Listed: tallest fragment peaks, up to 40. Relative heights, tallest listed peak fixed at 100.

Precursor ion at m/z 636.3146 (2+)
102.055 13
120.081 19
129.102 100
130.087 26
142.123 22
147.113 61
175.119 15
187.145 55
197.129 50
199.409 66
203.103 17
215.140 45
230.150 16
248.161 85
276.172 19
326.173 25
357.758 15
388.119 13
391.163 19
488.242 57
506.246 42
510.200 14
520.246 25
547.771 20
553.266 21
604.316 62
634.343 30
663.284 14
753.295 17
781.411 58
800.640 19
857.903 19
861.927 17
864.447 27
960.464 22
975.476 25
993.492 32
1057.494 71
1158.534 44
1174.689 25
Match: LTEM(+15.99)FKEETK (0.99)
Formula: C55H90N12O20S | Monoisotopic mass: 1270.6115 Da | Precursor mass error: +2.5 ppm | Share of listed intensity explained: 73% | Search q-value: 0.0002 | Neutral mass: 1270.615 Da
Ions assigned:
m/z 102.06: E immonium
m/z 120.08: F immonium
m/z 129.10: y1-18
m/z 130.09: y1-17
m/z 147.11: y1
m/z 187.15: a2
m/z 197.13: b2-18
m/z 215.14: b2
m/z 230.15: y2-18
m/z 248.16: y2
m/z 276.17: int. FK
m/z 326.17: b3-18
m/z 488.24: y4-18
m/z 506.25: y4
m/z 520.25: y8-18^2
m/z 604.32: prec-64^2
m/z 634.34: y5
m/z 781.41: y6
m/z 864.45: y7-64
m/z 960.46: b8-64
m/z 993.49: y8-64
m/z 1057.49: y8
m/z 1158.53: y9

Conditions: Sample details: organism: Treponema phagedenis; material: cell pellet. Enzyme used for proteolysis: trypsin. Instrument: Q Exactive.